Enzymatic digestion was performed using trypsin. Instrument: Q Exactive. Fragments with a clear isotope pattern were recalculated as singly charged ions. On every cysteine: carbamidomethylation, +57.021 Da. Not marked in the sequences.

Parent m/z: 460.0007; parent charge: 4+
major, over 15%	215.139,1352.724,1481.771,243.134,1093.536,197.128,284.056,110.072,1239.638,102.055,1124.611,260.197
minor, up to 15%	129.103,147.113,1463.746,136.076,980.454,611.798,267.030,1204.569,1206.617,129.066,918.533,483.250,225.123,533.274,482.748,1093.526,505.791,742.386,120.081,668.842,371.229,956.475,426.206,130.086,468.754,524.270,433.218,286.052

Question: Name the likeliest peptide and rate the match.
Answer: LEIELDNVRGTAHELK
Probability correct: 99%

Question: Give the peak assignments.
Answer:
a2: 215.139
y12: 1352.724
y13: 1481.771
b2: 243.134
imm H: 110.072
y11: 1239.638
imm E: 102.055
y10: 1124.611
y2: 260.197
y1-H2O: 129.103
y1: 147.113
y13-H2O: 1463.746
b2-H2O: 225.123
y9++: 505.791
y3-H2O: 371.229
y1-NH3: 130.086

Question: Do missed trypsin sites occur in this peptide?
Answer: Number missed: 1, directly after R9.